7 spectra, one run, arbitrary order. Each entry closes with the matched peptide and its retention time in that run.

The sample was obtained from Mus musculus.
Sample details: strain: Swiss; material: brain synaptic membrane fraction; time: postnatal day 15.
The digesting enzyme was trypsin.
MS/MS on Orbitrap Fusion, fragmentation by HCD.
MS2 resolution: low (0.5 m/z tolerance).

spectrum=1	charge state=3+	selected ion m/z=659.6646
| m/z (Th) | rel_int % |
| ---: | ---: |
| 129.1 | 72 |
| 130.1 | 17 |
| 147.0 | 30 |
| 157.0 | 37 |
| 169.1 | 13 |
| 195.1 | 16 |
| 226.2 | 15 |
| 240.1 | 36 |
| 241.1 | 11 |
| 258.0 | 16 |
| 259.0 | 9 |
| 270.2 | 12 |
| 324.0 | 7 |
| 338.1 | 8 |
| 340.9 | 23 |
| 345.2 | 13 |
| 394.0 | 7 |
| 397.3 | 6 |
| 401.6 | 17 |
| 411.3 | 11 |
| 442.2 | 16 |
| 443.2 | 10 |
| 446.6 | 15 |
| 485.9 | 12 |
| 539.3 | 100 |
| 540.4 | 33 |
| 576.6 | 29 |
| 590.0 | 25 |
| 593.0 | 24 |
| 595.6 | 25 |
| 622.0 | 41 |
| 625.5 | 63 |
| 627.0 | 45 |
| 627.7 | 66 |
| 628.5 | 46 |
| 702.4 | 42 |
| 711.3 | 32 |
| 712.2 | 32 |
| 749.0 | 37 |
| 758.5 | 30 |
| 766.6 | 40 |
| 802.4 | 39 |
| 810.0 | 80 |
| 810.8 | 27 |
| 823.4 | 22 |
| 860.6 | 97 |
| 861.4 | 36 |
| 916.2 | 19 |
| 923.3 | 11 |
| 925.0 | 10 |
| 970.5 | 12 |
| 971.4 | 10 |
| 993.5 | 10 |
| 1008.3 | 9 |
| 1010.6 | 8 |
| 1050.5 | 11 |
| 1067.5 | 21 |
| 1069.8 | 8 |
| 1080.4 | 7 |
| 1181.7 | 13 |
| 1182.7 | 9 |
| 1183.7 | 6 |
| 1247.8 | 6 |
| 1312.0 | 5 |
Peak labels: y1 +K = 147.0 | y3 +PT = 345.2 | y4 +P = 442.2 | y5 +P = 539.3 | y5++ = 270.2 | y13 = 1247.8 | y14++ +R = 702.4 | y15++ +Q = 766.6 | y16++ +S = 810.0 | y17++ +T = 860.6 | b2 +EQ = 258.0 | b18++ = 916.2 | y1-H2O = 129.1 | b2-H2O = 240.1 | b10-H2O = 1010.6 | b11-H2O = 1067.5 | y5 M+1 = 540.4
Peptide: EQTSQRPGGSGPQQPPPTK - near certain, 99%
Eluted at 13.0 min

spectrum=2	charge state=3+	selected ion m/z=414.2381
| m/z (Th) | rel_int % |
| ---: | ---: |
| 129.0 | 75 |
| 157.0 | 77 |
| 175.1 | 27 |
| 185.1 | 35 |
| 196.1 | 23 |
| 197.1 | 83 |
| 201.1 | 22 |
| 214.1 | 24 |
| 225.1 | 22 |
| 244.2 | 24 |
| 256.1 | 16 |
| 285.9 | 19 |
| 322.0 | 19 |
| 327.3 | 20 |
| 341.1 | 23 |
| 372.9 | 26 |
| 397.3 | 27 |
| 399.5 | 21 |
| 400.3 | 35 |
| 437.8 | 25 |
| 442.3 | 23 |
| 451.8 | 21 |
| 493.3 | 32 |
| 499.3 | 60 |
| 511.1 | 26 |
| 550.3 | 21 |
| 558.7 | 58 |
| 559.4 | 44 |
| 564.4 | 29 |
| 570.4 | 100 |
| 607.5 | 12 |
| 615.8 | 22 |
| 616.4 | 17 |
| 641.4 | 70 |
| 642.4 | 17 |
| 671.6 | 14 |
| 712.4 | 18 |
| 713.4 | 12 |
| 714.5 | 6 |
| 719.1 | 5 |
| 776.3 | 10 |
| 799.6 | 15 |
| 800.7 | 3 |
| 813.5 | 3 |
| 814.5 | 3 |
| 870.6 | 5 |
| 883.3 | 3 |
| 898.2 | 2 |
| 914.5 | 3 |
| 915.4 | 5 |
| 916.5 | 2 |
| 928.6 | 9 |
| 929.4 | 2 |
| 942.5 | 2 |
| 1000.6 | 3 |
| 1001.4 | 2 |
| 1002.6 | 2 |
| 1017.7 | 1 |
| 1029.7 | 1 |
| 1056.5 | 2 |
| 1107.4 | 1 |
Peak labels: y2 +PK = 244.2 | y3 +R = 400.3 | y5 +AV = 570.4 | y5++ = 285.9 | y6 +A = 641.4 | y7 +A = 712.4 | y8 +S = 799.6 | y9 +A = 870.6 | b4 = 442.3 | y1-H2O = 129.0 | b2-NH3 = 225.1 | b7-H2O++ = 327.3 | a2 = 214.1 | a9 = 813.5 | y4 or b10++ = 499.3 | y6 M+1 = 642.4 | y8 M+1 = 800.7
Peptide: QIEASAAAVRPK - near certain, 99%
Eluted at 17.0 min

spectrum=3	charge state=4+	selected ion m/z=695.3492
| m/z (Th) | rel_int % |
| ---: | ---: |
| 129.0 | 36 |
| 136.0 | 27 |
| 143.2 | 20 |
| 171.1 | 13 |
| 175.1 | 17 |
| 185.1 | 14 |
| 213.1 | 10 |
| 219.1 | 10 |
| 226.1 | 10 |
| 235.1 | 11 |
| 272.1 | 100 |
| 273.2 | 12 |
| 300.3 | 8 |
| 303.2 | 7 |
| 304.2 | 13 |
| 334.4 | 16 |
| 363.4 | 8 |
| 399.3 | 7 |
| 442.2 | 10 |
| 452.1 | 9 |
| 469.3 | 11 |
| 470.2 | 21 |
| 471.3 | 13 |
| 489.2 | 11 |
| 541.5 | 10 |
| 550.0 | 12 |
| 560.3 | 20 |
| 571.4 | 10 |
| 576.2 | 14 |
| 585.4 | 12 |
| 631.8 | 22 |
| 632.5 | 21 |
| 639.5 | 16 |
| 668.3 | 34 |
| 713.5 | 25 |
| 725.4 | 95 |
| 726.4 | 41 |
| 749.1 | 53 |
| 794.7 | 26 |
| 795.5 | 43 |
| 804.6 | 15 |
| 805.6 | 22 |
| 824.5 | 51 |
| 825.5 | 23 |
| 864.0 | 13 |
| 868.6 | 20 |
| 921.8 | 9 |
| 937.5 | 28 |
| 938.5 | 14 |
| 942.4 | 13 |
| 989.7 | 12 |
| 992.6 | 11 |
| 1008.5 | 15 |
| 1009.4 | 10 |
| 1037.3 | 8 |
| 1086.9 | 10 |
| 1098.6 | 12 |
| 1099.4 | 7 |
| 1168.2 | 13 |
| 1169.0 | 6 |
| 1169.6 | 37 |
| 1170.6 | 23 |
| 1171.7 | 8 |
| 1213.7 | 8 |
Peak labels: y1 +R = 175.1 | y3 +HS = 399.3 | y4 +A = 470.2 | y5 +T = 571.4 | y6 +P = 668.3 | y7 +G = 725.4 | y7++ = 363.4 | y8 +V = 824.5 | y9 +L = 937.5 | y10 +A = 1008.5 | y14++ = 713.5 | y15++ +A = 749.1 | y16++ +I = 805.6 | y19++ +SDA = 942.4 | y20++ +T = 992.6 | b3++ +KDP = 171.1 | b4 +Q = 469.3 | b4++ = 235.1 | b6 +GL = 639.5 | b8 +GV = 795.5 | b11 +TSD = 1098.6 | b11++ = 550.0 | b12 +A = 1169.6 | b12++ = 585.4 | b2-H2O = 226.1 | y7 M+1 = 726.4 | y8 M+1 = 825.5 | y9 M+1 = 938.5 | y10 M+1 = 1009.4 | b11 M+1 = 1099.4 | b12 M+1 = 1170.6
Peptide: KDPQGLGVTSDAIADACQALVGPTAHSR - near certain, 99%
Eluted at 80.9 min

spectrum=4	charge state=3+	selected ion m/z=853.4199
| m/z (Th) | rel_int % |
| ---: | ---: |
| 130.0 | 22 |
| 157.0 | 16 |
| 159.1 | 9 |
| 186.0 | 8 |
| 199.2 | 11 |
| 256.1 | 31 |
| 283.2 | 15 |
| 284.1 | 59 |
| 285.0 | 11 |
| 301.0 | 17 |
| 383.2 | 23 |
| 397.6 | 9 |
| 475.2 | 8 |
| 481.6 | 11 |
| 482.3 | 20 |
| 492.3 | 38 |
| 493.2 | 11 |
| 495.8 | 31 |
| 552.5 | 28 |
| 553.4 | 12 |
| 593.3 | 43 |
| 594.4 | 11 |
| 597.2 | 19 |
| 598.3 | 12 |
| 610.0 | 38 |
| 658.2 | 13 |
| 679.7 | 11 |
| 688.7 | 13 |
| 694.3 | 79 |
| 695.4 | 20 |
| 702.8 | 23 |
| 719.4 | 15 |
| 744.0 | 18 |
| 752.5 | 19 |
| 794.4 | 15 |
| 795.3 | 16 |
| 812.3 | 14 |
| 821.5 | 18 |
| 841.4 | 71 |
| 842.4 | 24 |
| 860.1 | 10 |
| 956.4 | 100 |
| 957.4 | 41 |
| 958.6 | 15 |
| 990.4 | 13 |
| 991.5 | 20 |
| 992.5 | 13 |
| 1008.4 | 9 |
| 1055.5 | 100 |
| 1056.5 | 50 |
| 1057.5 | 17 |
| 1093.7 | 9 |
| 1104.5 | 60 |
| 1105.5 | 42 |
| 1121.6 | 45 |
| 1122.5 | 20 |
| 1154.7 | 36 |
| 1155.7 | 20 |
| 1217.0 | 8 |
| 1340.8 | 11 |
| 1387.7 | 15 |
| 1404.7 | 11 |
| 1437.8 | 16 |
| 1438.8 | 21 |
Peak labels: y4 = 492.3 | y5 +T = 593.3 | y6 +T = 694.3 | y7 +F = 841.4 | y8 +D = 956.4 | y9 +V = 1055.5 | y10 +V = 1154.7 | y12 +PW = 1437.8 | y12++ = 719.4 | b2 +QG = 186.0 | b3 +D = 301.0 | b7 = 812.3 | b9 +PV = 1008.4 | b10 +L = 1121.6 | b11++ +P = 610.0 | b12 +W = 1404.7 | b12++ = 702.8 | b13++ +V = 752.5 | y4-NH3 = 475.2 | b3-H2O = 283.2 | b3-NH3 = 284.1 | b6-NH3 = 658.2 | b7-H2O = 794.4 | b7-NH3 = 795.3 | b9-H2O = 990.4 | b9-NH3 = 991.5 | b10-NH3 = 1104.5 | b12-NH3 = 1387.7 | immonium W = 159.1 | y4 M+1 = 493.2 | y5 M+1 = 594.4 | y6 M+1 = 695.4 | y7 M+1 = 842.4 | y8 M+1 = 957.4 | b9-NH3 M+1 = 992.5 | y9 M+1 = 1056.5 | b10-NH3 M+1 = 1105.5 | b10 M+1 = 1122.5 | y10 M+1 = 1155.7
Peptide: QGDPNYHPVLPWVVDFTTPYGR - near certain, 99%
Eluted at 93.4 min

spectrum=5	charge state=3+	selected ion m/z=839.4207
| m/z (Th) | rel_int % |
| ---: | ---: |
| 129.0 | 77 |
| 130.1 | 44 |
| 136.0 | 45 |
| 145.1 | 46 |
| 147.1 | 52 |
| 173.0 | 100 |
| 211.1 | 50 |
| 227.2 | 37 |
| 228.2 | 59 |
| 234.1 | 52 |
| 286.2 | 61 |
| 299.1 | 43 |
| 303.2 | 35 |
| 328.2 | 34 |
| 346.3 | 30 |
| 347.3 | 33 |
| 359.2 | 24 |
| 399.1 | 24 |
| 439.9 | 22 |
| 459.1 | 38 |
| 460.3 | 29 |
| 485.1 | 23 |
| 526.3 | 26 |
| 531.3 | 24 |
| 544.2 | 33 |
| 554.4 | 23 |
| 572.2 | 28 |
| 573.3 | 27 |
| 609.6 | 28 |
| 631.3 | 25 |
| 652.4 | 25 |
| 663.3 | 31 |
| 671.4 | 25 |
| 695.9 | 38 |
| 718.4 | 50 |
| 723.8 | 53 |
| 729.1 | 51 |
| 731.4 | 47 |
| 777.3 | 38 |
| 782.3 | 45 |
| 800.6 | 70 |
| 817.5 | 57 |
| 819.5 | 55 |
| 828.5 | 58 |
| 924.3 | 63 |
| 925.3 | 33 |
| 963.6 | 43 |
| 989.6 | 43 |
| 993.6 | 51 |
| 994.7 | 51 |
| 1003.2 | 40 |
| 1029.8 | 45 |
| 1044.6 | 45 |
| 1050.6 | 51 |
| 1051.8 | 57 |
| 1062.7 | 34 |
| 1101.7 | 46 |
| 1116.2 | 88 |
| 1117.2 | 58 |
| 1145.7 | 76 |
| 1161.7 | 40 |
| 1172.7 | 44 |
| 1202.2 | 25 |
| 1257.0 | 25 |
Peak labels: y1 +K = 147.1 | y3 +QA = 346.3 | y4 +I = 459.1 | y5 +I = 572.2 | y6 +V = 671.4 | y7 +E = 800.6 | y8 +Y = 963.6 | y16++ = 993.6 | y17++ +N = 1050.6 | y18++ +M = 1116.2 | y19++ +L = 1172.7 | y19+++ = 782.3 | b2 +TA = 173.0 | b3 +L = 286.2 | b5 +MN = 531.3 | b11++ = 631.3 | b12++ +E = 695.9 | b17++ = 1029.8 | y1-H2O = 129.0 | y3-H2O = 328.2 | y5-H2O = 554.4 | b4-H2O = 399.1 | a2 = 145.1 | b7 or b13++ = 777.3 | immonium Y = 136.0
Peptide: TALMNMDREAKEYYEVIIQAK - near certain, 99%
Eluted at 76.1 min

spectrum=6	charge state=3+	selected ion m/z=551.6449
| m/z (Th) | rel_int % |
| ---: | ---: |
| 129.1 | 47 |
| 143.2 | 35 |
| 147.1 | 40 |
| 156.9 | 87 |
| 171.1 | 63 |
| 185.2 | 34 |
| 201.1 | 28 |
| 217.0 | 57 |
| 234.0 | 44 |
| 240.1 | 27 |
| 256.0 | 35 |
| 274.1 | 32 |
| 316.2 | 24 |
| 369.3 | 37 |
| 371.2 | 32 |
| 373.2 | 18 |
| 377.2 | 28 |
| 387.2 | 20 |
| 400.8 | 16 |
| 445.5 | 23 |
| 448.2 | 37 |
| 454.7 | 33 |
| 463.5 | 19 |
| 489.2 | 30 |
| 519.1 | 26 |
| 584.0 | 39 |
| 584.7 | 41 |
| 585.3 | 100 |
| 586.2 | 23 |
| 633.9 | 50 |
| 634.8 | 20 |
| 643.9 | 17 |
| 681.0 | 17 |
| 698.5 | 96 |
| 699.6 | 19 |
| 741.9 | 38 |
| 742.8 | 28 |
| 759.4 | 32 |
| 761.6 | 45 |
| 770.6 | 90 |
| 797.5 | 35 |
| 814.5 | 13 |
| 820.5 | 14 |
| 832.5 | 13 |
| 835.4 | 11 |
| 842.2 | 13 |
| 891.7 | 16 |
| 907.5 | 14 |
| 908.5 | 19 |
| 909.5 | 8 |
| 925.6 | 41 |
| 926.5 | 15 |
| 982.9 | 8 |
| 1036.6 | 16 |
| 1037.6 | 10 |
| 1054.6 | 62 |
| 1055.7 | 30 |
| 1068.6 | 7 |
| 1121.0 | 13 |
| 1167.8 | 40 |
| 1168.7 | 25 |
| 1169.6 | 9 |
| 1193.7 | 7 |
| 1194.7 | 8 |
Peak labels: y1 +K = 147.1 | y2 +S = 234.0 | y4 +TL = 448.2 | y5 +H = 585.3 | y7 +VL = 797.5 | y8 +Q = 925.6 | y8++ = 463.5 | y9 +E = 1054.6 | y10 +L = 1167.8 | y10++ = 584.7 | y11++ +V = 633.9 | y13++ +SE = 741.9 | y14++ +G = 770.6 | b2 +LG = 171.1 | b4 +SE = 387.2 | b10 = 1068.6 | y1-H2O = 129.1 | y8-H2O = 907.5 | y8-NH3 = 908.5 | y9-H2O = 1036.6 | b3-H2O = 240.1 | a2 = 143.2 | y6 or y12++ = 698.5 | y5 M+1 = 586.2 | y8-NH3 M+1 = 909.5 | y8 M+1 = 926.5 | y9-H2O M+1 = 1037.6 | y9 M+1 = 1055.7 | y10 M+1 = 1168.7
Peptide: LGSEVLEQVLHTLSK - near certain, 99%
Eluted at 89.0 min

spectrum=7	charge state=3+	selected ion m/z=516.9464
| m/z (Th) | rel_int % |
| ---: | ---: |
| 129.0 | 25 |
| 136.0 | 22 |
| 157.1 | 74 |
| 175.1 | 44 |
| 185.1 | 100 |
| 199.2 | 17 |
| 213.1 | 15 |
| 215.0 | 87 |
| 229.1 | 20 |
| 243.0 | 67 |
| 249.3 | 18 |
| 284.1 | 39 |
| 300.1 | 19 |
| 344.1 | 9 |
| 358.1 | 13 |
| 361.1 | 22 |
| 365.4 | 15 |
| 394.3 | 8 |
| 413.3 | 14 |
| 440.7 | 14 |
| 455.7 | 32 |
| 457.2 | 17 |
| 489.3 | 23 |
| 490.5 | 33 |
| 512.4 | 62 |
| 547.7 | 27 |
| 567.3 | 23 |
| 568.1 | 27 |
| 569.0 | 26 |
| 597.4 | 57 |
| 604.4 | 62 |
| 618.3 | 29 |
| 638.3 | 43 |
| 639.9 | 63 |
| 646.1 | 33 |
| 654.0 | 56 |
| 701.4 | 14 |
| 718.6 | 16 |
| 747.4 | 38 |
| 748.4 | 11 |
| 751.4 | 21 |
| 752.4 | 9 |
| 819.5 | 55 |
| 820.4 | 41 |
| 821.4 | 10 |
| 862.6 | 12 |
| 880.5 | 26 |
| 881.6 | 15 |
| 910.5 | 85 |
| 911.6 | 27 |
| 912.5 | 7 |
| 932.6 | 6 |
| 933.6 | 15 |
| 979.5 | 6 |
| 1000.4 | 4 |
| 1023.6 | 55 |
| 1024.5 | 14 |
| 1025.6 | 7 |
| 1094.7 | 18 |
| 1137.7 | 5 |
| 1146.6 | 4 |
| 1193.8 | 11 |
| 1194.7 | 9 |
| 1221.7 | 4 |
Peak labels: y1 +R = 175.1 | y3 +GE = 361.1 | y4 +K = 489.3 | y5 +E = 618.3 | y6 +E = 747.4 | y7 +Y = 910.5 | y7++ = 455.7 | y8 +L = 1023.6 | y8++ = 512.4 | y10 +GL = 1193.8 | y10++ = 597.4 | y11++ +L = 654.0 | y12++ +E = 718.6 | b2 +IE = 243.0 | b4 +LG = 413.3 | y1-H2O = 157.1 | y3-NH3 = 344.1 | y6-H2O++ = 365.4 | a2 = 215.0 | immonium Y = 136.0 | y6 M+1 = 748.4 | y7 M+1 = 911.6 | y8 M+1 = 1024.5 | y10 M+1 = 1194.7
Peptide: IELGLLYEEKGER - near certain, 99%
Eluted at 53.8 min